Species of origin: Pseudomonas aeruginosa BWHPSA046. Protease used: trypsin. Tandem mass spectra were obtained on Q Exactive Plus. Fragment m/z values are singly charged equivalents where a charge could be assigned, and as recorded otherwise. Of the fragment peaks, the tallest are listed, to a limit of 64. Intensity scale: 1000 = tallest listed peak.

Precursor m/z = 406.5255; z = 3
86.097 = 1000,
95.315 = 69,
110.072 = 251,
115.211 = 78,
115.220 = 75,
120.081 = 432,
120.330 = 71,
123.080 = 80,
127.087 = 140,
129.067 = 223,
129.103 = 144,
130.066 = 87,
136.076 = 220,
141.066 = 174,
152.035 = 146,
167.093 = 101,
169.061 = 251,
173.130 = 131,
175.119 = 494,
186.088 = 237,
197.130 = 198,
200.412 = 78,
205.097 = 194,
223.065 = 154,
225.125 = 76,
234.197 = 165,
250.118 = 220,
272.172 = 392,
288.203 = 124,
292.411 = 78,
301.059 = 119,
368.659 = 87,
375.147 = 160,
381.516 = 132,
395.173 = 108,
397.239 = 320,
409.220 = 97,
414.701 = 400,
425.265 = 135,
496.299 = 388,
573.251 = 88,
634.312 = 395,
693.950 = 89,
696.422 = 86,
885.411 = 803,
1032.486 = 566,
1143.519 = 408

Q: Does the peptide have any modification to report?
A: Yes. Modification(s): carbamidomethylation on H5 and carbamidomethylation on C6.

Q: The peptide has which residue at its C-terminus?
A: Arginine, i.e. R.

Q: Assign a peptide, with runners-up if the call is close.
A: GQFGH(cam)C(cam)WIR
Match confidence: probable
Alternatives: none found

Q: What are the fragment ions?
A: 175.12 y(1) +R | 288.20 y(2) +I | 634.31 y(4) +C(cam)W | 414.70 y(5)^2+ +H(cam) | 885.41 y(6) +G | 1032.49 y(7) +F | 186.09 b(2) +GQ | 1143.52 y(8)-NH3 | 169.06 b(2)-NH3 | 205.10 internal-FG | 86.10 Imm-L/I | 110.07 Imm-H | 120.08 Imm-F

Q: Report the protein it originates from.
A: Elongation factor G 1 (fusA, Q9HWD2), residues 513 to 521 (shared; other genes: 1).

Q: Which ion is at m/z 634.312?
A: That's y(4) at m/z 634.312, in other words the last 4 residues (CWIR), charge 1+.